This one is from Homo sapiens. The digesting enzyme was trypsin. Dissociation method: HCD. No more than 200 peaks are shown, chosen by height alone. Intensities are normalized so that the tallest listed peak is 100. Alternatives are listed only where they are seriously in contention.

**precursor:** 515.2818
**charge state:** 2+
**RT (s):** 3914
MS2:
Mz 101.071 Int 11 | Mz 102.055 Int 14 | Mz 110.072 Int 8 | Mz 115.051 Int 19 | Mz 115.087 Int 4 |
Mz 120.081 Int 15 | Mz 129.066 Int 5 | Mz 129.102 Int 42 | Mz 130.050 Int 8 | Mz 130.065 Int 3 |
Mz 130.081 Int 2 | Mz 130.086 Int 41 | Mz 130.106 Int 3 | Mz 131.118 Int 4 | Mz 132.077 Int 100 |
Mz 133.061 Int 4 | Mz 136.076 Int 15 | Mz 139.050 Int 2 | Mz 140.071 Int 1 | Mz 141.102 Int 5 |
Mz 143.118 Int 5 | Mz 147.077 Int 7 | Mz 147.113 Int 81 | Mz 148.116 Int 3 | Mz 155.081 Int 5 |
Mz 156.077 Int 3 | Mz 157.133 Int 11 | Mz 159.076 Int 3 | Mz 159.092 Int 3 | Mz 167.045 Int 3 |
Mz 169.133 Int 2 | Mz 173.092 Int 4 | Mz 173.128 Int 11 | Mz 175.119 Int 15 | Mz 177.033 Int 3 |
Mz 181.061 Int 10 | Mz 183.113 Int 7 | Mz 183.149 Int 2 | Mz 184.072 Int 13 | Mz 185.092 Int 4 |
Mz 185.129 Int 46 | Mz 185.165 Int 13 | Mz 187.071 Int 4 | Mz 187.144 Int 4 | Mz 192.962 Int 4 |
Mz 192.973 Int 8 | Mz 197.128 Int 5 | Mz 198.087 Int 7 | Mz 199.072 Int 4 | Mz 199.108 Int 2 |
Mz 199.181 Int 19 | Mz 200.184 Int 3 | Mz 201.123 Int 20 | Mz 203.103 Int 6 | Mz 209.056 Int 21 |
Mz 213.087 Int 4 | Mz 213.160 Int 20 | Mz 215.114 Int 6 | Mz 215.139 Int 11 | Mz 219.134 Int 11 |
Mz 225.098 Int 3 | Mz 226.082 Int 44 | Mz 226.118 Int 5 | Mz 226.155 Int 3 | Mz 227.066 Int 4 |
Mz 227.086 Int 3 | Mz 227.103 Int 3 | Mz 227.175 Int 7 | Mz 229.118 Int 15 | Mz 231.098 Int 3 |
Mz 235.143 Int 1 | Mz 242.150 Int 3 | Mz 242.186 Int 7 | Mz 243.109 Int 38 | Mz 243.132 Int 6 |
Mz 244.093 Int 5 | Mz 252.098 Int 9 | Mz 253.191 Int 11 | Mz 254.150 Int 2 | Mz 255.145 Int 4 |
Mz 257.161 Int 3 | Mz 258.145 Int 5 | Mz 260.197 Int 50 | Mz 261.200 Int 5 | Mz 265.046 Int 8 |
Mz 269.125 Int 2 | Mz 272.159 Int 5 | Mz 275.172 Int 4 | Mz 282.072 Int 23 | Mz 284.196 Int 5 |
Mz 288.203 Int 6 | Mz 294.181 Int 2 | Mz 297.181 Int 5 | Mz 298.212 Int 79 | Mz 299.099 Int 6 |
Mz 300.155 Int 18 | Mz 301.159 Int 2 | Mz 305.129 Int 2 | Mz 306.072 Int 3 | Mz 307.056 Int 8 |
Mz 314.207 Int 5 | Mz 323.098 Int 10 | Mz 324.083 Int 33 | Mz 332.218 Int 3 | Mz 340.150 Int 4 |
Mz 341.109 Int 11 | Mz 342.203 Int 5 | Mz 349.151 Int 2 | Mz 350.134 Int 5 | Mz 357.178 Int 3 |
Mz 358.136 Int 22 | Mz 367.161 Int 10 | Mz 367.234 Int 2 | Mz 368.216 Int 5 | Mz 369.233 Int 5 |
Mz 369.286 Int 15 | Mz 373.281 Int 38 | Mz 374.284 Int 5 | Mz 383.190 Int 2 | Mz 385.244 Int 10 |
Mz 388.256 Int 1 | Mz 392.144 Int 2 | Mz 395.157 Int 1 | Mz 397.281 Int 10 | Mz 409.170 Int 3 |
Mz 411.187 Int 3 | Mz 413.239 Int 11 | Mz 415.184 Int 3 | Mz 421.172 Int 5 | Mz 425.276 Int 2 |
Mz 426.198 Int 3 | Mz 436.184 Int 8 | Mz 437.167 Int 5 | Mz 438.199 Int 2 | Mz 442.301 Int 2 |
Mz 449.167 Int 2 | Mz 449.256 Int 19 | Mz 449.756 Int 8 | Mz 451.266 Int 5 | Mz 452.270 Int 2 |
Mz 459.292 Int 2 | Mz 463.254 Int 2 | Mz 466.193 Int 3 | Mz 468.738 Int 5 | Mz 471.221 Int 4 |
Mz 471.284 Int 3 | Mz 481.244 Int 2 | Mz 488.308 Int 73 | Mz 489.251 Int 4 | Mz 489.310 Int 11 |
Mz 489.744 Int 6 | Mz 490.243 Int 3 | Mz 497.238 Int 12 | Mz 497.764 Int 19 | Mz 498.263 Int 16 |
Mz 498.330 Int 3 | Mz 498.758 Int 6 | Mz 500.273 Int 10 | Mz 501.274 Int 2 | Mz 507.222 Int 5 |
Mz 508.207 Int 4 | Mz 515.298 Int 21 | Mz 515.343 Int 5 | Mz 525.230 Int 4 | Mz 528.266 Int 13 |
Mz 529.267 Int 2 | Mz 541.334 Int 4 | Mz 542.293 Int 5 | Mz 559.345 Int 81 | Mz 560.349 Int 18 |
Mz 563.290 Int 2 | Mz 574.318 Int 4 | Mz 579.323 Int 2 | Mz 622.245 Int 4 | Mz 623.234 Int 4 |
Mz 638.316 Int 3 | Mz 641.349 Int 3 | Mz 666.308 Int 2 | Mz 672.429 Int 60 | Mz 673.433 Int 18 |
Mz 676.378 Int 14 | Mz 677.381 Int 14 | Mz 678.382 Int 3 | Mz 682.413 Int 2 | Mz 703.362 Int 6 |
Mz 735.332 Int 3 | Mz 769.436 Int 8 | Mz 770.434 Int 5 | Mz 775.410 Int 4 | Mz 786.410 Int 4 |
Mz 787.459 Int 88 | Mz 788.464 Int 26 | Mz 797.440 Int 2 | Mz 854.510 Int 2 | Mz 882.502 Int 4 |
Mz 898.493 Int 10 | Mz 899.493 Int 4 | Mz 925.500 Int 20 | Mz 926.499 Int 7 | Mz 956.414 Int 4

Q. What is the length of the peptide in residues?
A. 9 amino acid residues.

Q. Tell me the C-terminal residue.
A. The residue is lysine (K).

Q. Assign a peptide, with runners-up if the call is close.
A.
1) NQDLAN[Deamidated]LIK	high, 99%

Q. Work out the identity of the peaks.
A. 101.07 imm. Q, 129.10 y1-H2O+, 130.09 y1-NH3+, 147.11 y1+, 148.12 y1+ isotope, 215.11 a2+, 225.10 b2-H2O+, 226.08 b2-NH3+, 242.19 y2-H2O+, 243.11 b2+, 260.20 y2+, 261.20 y2+ isotope, 300.16 internal DLA, 301.16 internal DLA isotope, 341.11 b3-NH3+, 342.20 internal N[Deamidated]LI, 357.18 internal QDL, 358.14 b3+, 373.28 y3+, 374.28 y3+ isotope, 413.24 internal LAN[Deamidated]L, 415.18 internal DLAN[Deamidated], 449.26 y8-H2O++, 449.76 y8-H2O++ isotope, 471.22 b4+, 471.28 y4-NH3+, 488.31 y4+, 489.31 y4+ isotope, 525.23 b5-NH3+, 559.35 y5+, 560.35 y5+ isotope, 672.43 y6+, 673.43 y6+ isotope, 787.46 y7+, 788.46 y7+ isotope, 898.49 y8-NH3+, 899.49 y8-NH3+ isotope